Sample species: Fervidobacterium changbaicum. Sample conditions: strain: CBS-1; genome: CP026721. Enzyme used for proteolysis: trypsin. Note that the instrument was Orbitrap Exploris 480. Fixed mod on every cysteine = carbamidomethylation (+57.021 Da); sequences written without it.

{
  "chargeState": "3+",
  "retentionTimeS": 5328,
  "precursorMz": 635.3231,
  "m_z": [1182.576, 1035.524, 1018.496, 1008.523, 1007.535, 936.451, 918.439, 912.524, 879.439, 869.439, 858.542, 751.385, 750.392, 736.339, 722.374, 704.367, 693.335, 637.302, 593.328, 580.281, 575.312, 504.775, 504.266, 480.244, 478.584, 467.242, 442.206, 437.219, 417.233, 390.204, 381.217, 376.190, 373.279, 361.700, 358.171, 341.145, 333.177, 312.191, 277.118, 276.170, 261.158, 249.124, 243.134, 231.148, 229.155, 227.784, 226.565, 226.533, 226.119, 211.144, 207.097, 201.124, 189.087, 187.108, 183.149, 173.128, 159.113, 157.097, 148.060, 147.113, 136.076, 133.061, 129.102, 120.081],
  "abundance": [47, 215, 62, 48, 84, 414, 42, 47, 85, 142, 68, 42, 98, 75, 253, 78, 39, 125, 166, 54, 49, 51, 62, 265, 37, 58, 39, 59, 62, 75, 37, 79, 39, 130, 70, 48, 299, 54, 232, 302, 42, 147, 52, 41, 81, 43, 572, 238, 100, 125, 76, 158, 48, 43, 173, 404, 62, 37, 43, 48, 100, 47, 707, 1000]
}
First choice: SLNQHGIEGVFEIFKGE 99%
Error: -0.1 ppm
Matched intensity: 67%
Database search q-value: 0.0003
From protein: Glycerol dehydrogenase (gldA, A0ABX5QSK1)
Protein positions: 51-67
Specificity: one end was not made by the enzyme
Stretches of unproven order: S1-L2, N3-H5, K15-G16
Peak annotations: imm F (120.081) | internal GV-CO (129.102) | y1 (148.060) | internal GV (157.097) | a2 (173.128) | b2 (201.124) | internal IE (243.134) | internal FE-CO (249.124) | internal IF (261.158) | internal FK (276.170) | internal FE (277.118) | y3 (333.177) | internal FEI (390.204) | y4 (480.244) | y9-H2O++ (504.266) | y5-H2O (575.312) | b5 (580.281) | y5 (593.328) | b6 (637.302) | y6-H2O (704.367) | y6 (722.374) | b7 (750.392) | y7 (869.439) | b8 (879.439) | b9-H2O (918.439) | b9 (936.451) | y9-H2O (1007.535) | y9-NH3 (1008.523) | b10-NH3 (1018.496) | b10 (1035.524) | b11 (1182.576)